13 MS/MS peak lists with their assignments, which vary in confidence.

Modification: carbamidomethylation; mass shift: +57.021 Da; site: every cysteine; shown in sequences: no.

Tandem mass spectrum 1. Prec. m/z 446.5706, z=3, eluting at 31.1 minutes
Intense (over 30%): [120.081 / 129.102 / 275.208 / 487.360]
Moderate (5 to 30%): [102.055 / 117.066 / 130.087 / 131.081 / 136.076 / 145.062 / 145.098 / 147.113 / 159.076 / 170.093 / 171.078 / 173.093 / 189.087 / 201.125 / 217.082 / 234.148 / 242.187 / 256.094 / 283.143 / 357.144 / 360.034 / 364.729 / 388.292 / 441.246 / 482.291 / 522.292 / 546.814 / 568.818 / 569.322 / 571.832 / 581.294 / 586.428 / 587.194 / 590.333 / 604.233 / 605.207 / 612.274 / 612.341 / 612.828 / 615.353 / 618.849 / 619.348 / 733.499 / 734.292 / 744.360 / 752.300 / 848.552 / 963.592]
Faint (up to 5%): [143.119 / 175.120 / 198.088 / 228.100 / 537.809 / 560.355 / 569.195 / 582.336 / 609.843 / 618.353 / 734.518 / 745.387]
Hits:
1) TGSEN(+0.98)DFVVLKK	98%
Chemical formula: C59H96N14O21; Precursor error: +1.9 ppm; Bond coverage: 7 of 11
Peak labels: {"102.06": "imm E", "117.07": "internal-GS-CO", "120.08": "imm F", "129.10": "y1-H2O", "130.09": "y1-NH3", "131.08": "a2", "145.06": "internal-GS", "147.11": "y1", "159.08": "b2", "189.09": "internal-SE-CO", "217.08": "internal-SE", "228.10": "b3-H2O", "242.19": "internal-LK", "275.21": "y2", "357.14": "b4-H2O", "388.29": "y3", "487.36": "y4", "586.43": "y5", "587.19": "b6-H2O", "605.21": "b6", "733.50": "y6"}

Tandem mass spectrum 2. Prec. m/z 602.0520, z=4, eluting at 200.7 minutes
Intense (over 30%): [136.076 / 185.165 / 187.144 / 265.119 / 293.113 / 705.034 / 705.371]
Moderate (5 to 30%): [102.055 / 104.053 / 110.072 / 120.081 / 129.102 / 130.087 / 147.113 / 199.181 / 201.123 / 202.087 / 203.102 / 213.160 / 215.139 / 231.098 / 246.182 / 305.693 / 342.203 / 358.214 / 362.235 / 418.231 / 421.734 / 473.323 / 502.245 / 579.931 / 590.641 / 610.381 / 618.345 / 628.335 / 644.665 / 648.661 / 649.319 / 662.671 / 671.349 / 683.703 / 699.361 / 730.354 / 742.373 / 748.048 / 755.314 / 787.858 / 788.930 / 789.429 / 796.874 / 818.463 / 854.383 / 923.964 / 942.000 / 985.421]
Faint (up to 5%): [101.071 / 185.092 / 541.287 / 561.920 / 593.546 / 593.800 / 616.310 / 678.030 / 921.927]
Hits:
1) YETELAM(+15.99)RQSVENDIHGLRK	99%
Chemical formula: C101H165N31O35S; Precursor error: -0.7 ppm; Bond coverage: 10 of 19
Peak labels: {"101.07": "imm Q", "102.06": "imm E", "104.05": "imm M", "110.07": "imm H", "129.10": "y1-H2O", "130.09": "y1-NH3", "136.08": "imm Y", "147.11": "y1", "265.12": "a2", "293.11": "b2", "305.69": "y5^2+", "362.24": "y6^2+", "473.32": "y4", "541.29": "y9^2+", "590.64": "y15^3+", "610.38": "y5", "628.34": "y16^3+", "671.35": "y17^3+", "705.03": "y18^3+", "705.37": "y18^3+ 13C", "748.05": "y19^3+", "942.00": "y16^2+"}

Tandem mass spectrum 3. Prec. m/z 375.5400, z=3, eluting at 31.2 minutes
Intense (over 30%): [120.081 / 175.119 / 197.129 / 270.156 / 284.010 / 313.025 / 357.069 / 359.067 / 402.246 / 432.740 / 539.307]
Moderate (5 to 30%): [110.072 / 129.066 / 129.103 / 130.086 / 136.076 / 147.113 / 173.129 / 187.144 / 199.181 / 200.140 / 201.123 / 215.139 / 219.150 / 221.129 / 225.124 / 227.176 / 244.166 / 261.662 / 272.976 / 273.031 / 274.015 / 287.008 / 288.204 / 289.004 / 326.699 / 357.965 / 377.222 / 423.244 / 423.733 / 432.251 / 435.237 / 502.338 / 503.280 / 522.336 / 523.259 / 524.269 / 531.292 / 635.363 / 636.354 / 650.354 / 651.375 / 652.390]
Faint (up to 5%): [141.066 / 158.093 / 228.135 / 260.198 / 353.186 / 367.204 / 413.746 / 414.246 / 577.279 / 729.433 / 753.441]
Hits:
1) ELQ(+0.98)TLHNLR	98%
Chemical formula: C48H81N15O16; Precursor error: -0.4 ppm; Bond coverage: 6 of 8
Peak labels: {"110.07": "imm H", "158.09": "y1-NH3", "175.12": "y1", "215.14": "a2", "225.12": "b2-H2O", "270.16": "y4^2+", "288.20": "y2", "326.70": "y5^2+", "353.19": "b6-H2O^2+", "377.22": "y6^2+", "402.25": "y3", "432.74": "y7-H2O^2+", "539.31": "y4", "635.36": "y5-NH3", "652.39": "y5", "753.44": "y6"}

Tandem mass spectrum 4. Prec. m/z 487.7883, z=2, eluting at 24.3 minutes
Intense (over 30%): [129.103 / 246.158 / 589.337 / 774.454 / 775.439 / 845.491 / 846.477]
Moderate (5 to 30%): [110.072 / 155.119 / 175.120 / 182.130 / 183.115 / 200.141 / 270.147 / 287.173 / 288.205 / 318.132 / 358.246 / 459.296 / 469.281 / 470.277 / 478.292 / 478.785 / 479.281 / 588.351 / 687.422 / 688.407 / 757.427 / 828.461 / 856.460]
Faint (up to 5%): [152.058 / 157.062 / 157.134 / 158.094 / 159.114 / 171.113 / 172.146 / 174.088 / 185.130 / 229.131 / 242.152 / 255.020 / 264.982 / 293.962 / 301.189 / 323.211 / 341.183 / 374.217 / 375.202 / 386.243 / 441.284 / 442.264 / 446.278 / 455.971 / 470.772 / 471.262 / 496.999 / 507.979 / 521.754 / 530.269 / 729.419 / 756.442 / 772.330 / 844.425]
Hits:
1) KASVTIQ(+0.98)AR	99%
Chemical formula: C41H75N13O14; Precursor error: +6.6 ppm; Bond coverage: 7 of 8
Peak labels: {"158.09": "y1-NH3", "172.15": "a2", "175.12": "y1", "182.13": "b2-H2O", "183.12": "b2-NH3", "200.14": "b2", "229.13": "y2-NH3", "246.16": "y2", "270.15": "b3-NH3", "287.17": "b3", "358.25": "a4", "375.20": "y3", "386.24": "b4", "469.28": "b5-H2O", "470.28": "y4-H2O", "471.26": "y4-NH3", "478.79": "precursor-H2O^2+", "479.28": "precursor-NH3^2+", "589.34": "y5", "688.41": "y6", "729.42": "b7", "757.43": "y7-H2O", "775.44": "y7", "828.46": "y8-H2O", "846.48": "y8"}

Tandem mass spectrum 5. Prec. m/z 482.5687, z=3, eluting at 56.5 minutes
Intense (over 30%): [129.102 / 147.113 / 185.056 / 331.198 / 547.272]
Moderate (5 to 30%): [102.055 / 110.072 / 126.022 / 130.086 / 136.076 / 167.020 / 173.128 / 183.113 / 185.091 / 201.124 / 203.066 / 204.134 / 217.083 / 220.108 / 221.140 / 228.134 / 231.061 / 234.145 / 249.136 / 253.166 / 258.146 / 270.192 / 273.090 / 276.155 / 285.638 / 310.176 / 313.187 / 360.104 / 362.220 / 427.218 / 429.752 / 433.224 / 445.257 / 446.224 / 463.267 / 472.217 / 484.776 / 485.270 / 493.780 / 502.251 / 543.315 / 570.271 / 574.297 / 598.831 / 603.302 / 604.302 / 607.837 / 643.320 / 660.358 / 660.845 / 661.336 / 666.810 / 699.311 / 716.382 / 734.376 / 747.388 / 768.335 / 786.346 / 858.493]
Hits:
1) DDEVQVVRGHYK isolated at M+1	90%
Chemical formula: C62H97N19O21; Bond coverage: 7 of 11
Peak labels: {"102.06": "imm E", "110.07": "imm H", "129.10": "y1-H2O", "130.09": "y1-NH3", "136.08": "imm Y", "147.11": "y1", "203.07": "a2", "231.06": "b2", "310.18": "y2", "360.10": "b3", "429.75": "y7^2+", "485.27": "y8-NH3^2+", "493.78": "y8^2+", "543.32": "y9^2+", "598.83": "y10-H2O^2+", "607.84": "y10^2+", "660.36": "y5", "768.34": "b7-NH3", "858.49": "y7"}

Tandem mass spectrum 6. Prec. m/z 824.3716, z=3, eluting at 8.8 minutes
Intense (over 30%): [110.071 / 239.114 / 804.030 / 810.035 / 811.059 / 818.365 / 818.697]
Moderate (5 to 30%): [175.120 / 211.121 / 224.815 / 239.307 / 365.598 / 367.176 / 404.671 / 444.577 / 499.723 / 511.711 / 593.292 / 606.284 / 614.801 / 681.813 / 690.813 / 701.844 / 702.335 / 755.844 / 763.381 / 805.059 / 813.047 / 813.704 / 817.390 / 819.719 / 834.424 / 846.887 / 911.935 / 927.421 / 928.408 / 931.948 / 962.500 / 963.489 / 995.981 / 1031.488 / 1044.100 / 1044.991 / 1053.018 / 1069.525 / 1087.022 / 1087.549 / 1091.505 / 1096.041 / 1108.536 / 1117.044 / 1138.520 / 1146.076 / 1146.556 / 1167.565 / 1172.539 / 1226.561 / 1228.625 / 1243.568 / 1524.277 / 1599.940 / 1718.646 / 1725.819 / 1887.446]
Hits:
1) HTQNSSSGQAASSHEQ(+0.98)ARSSAGER	55%
2) HTQNSSSGQAASSHEQARSSAGER isolated at M+1	30%
Either deamidation, or the instrument picked a heavier isotope.
Peak labels, assuming the first: {"110.07": "imm H", "175.12": "y1", "211.12": "a2", "239.11": "b2", "367.18": "b3", "499.72": "b10^2+", "606.28": "y6", "818.37": "precursor-H2O^3+", "818.70": "precursor-NH3^3+", "1091.51": "y10"}

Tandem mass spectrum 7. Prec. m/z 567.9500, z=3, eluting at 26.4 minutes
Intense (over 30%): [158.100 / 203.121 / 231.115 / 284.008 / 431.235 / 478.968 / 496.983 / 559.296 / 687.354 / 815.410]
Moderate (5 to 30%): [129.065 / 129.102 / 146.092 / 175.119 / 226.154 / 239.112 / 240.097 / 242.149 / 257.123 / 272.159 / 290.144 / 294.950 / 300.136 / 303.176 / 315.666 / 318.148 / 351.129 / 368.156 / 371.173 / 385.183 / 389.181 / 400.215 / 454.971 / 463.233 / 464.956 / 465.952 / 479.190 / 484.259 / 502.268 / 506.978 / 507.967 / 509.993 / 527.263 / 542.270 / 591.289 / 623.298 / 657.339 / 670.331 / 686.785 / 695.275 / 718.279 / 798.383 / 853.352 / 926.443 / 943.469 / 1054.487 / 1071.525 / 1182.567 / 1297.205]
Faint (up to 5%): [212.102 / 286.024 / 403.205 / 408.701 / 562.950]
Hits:
1) MVSALQQQQQQQQR isolated at M+1	75%
2) MVSALQ(+0.98)QQQQQQQR	10%
Either deamidation, or the instrument picked a heavier isotope.
Peak labels, assuming the first: {"175.12": "y1", "203.12": "a2", "231.12": "b2", "242.15": "internal-LQ", "257.12": "internal-QQ", "272.16": "internal-SAL", "300.14": "b3-H2O", "303.18": "y2", "318.15": "b3", "371.17": "b4-H2O", "385.18": "internal-QQQ", "389.18": "b4", "400.22": "internal-SALQ", "431.24": "y3", "484.26": "b5-H2O", "502.27": "b5", "542.27": "y4-NH3", "559.30": "y4", "670.33": "y5-NH3", "687.35": "y5", "798.38": "y6-NH3", "815.41": "y6", "926.44": "y7-NH3", "943.47": "y7", "1071.53": "y8", "1182.57": "y9-NH3"}

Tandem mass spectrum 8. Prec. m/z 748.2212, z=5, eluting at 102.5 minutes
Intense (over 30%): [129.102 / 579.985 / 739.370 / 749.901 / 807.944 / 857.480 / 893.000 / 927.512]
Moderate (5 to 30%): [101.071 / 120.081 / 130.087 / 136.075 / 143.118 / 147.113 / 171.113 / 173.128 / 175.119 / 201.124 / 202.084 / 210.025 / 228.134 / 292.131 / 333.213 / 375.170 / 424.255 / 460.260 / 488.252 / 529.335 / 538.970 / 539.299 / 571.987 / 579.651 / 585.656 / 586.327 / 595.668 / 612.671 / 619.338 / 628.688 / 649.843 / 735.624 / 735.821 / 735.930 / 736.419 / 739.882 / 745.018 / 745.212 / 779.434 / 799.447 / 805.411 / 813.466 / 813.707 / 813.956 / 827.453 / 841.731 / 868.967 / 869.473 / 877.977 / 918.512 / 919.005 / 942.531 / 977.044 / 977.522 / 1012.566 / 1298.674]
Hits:
1) GGIM(+15.99)LPEKSQGKVLQATVVAVGSGSKGKGGEIQPVSVK	90%
Chemical formula: C162H282N46O52S; Precursor error: +3.7 ppm; Bond coverage: 13 of 37
Peak labels: {"101.07": "imm Q", "129.10": "y1-H2O", "130.09": "y1-NH3", "143.12": "internal-GI-CO", "147.11": "y1", "171.11": "internal-GI", "173.13": "internal-TV-CO", "201.12": "internal-TV", "202.08": "internal-GSG", "228.13": "b3", "333.21": "y3", "375.17": "b4", "424.26": "b5-CH4SO", "460.26": "a5", "488.25": "b5", "529.34": "y5", "538.97": "y17^3+", "571.99": "y18^3+", "585.66": "b17^3+", "595.67": "y19^3+", "628.69": "y20^3+", "779.43": "y16^2+", "807.94": "y17^2+", "827.45": "b16^2+", "857.48": "y18^2+", "868.97": "b17-H2O^2+", "869.47": "b17-H2O^2+ 13C", "877.98": "b17^2+", "893.00": "y19^2+", "918.51": "b18-H2O^2+", "919.01": "b18-NH3^2+", "927.51": "b18^2+", "942.53": "y20^2+", "977.04": "b19^2+", "1012.57": "b20^2+"}

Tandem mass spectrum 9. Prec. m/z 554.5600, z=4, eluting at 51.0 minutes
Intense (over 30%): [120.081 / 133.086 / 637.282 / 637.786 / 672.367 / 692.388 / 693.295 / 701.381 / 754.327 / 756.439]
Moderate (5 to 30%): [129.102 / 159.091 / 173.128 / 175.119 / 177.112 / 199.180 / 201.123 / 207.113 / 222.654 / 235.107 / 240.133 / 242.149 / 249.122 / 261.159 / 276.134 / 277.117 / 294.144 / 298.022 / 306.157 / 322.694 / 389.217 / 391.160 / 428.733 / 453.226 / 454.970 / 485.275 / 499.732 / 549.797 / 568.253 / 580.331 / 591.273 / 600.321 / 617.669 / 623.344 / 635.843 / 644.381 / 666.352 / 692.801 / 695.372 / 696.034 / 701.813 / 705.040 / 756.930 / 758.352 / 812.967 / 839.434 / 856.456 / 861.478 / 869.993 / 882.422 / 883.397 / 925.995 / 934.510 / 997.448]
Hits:
1) ISFENLKLATELPDAELRR	90%
Chemical formula: C98H163N27O31; Precursor error: +4.5 ppm; Bond coverage: 14 of 18
Peak labels: {"120.08": "imm F", "173.13": "a2", "175.12": "y1", "201.12": "b2", "207.11": "internal-SF-CO", "222.65": "y3^2+", "235.11": "internal-SF", "249.12": "internal-FE-CO", "277.12": "internal-FE", "322.69": "y5^2+", "391.16": "internal-FEN", "428.73": "y7^2+", "485.28": "y8^2+", "549.80": "y9^2+", "580.33": "y15^3+", "591.27": "b5", "600.32": "y10^2+", "623.34": "y16^3+", "635.84": "y11^2+", "644.38": "y5", "672.37": "y17^3+", "692.39": "y12^2+", "701.38": "y18^3+", "812.97": "y14^2+", "839.43": "y7-NH3", "856.46": "y7", "861.48": "y15-NH3^2+", "869.99": "y15^2+", "926.00": "y16-NH3^2+", "934.51": "y16^2+"}

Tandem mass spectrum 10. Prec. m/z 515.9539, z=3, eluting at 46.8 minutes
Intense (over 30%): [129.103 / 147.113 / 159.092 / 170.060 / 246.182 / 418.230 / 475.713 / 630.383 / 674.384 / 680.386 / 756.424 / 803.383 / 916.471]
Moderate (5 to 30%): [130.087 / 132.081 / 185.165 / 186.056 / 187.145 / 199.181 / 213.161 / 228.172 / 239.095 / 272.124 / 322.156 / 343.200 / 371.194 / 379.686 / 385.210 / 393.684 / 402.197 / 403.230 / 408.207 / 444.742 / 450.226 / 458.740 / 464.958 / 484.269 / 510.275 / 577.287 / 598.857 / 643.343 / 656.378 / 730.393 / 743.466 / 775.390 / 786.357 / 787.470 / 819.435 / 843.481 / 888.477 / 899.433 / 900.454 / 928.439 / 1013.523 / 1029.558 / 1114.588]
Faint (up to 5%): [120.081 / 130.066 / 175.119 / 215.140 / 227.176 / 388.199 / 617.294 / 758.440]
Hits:
1) WYRAPELLVGDVK	99%
Chemical formula: C73H112N18O19; Precursor error: +3.1 ppm; Bond coverage: 9 of 12
Peak labels: {"129.10": "y1-H2O", "130.09": "y1-NH3", "147.11": "y1", "159.09": "imm W", "185.17": "internal-LV-CO", "199.18": "internal-LL-CO", "213.16": "internal-LV", "227.18": "internal-LL", "228.17": "y2-H2O", "246.18": "y2", "272.12": "internal-VGD", "322.16": "a2", "343.20": "y3-H2O", "371.19": "internal-VGDV", "385.21": "internal-LVGD", "393.68": "b6-NH3^2+", "402.20": "b6^2+", "418.23": "y4", "450.23": "b7-NH3^2+", "458.74": "b7^2+", "510.28": "precursor-NH3^3+", "577.29": "b4", "598.86": "y11^2+", "630.38": "y6", "680.39": "y12^2+", "743.47": "y7", "775.39": "a6", "786.36": "b6-NH3", "803.38": "b6", "888.48": "a7", "899.43": "b7-NH3", "916.47": "b7", "1029.56": "b8"}

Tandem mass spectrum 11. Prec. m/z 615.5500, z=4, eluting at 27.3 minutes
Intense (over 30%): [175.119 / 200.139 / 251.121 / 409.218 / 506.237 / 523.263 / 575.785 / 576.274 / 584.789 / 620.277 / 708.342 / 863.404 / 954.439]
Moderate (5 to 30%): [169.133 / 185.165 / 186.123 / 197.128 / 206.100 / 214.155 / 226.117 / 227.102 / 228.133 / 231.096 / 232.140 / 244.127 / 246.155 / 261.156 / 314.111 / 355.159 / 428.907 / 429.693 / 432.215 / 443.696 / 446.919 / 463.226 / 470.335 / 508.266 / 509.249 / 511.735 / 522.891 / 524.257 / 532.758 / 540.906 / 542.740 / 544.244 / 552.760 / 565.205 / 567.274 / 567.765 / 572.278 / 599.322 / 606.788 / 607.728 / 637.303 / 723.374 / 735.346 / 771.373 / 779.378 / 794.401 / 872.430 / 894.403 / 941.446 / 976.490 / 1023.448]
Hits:
1) (+43.01)-QLFHPEQ(+0.98)LITGKEDAANNYAR	35%
2) (+43.01)-QLFHPEQLITGKEDAANNYAR isolated at M+1	25%
3) (+43.01)-Q(+0.98)LFHPEQLITGKEDAANNYAR	25%
4) Q(+0.98)LFHPEQLITGK(+43.01)EDAANNYAR	10%
Peak labels, assuming the first: {"175.12": "y1", "246.16": "y2", "409.22": "y3", "506.24": "y4-NH3", "523.26": "y4", "567.77": "y10-NH3^2+", "576.27": "y10^2+", "620.28": "y5-NH3", "637.30": "y5", "708.34": "y6", "779.38": "y7", "894.40": "y8", "1023.45": "y9"}

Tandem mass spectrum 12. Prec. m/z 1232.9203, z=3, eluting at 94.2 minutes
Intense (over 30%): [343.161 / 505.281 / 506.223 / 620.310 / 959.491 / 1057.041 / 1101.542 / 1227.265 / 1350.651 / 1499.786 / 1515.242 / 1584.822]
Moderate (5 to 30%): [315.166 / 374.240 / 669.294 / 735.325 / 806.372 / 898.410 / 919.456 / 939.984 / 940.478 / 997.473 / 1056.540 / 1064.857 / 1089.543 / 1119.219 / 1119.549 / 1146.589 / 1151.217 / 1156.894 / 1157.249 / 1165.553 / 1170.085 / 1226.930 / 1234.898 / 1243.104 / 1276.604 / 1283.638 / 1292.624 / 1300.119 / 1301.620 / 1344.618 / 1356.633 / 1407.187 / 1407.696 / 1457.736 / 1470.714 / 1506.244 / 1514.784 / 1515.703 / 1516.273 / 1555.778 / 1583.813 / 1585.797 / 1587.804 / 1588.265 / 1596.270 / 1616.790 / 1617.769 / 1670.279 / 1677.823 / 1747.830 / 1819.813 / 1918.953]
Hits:
1) NDLYYNTITNFSEKDRPENVHGGILADDMGLGK	90%
Chemical formula: C160H246N44O55S; Precursor error: -3.7 ppm; Bond coverage: 18 of 32
Peak labels: {"315.17": "a3", "343.16": "b3", "374.24": "y4", "505.28": "y5", "506.22": "b4", "620.31": "y6", "669.29": "b5", "735.33": "y7", "806.37": "y8", "919.46": "y9", "939.98": "y18^2+", "997.47": "b8", "1089.54": "y11", "1146.59": "y12", "1226.93": "precursor-H2O^3+", "1227.27": "precursor-NH3^3+", "1243.10": "y23^2+", "1283.64": "y13", "1300.12": "y24^2+", "1350.65": "y25^2+", "1407.19": "y26^2+", "1407.70": "y26^2+ 13C", "1457.74": "y27^2+", "1506.24": "y28-NH3^2+", "1588.27": "b28-NH3^2+", "1596.27": "y29^2+", "1677.82": "y30^2+"}

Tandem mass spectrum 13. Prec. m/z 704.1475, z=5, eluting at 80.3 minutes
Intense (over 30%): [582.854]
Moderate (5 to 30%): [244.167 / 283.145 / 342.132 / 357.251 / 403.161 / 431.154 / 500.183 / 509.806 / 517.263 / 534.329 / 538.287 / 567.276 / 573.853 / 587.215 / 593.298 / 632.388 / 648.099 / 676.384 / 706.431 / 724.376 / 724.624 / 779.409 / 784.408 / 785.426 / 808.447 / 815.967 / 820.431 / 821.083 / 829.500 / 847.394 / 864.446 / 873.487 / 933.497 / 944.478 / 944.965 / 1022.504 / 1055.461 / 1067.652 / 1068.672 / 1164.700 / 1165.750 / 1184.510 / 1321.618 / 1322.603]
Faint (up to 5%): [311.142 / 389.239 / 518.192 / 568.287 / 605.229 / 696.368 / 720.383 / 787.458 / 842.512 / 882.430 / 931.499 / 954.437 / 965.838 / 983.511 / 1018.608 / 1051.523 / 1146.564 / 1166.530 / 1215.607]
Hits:
1) EN(+0.98)GFSSPPQIKDEPEDDGYFVPPKEDIKPLK	90%
Chemical formula: C159H238N36O54; Precursor error: +0.8 ppm; Bond coverage: 10 of 30
Peak labels: {"342.13": "internal-DEP", "357.25": "y3", "431.15": "b4-H2O", "518.19": "b5-H2O", "534.33": "y9^2+", "573.85": "y10-H2O^2+", "582.85": "y10^2+", "605.23": "b6-H2O", "632.39": "y11^2+", "696.37": "y18^3+", "787.46": "y13^2+", "815.97": "y14^2+", "820.43": "y21^3+", "842.51": "y7", "873.49": "y15^2+", "1067.65": "y9", "1164.70": "y10"}

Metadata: Sample: Homo sapiens. Digestion protease: trypsin. For these spectra the fragmentation method was HCD.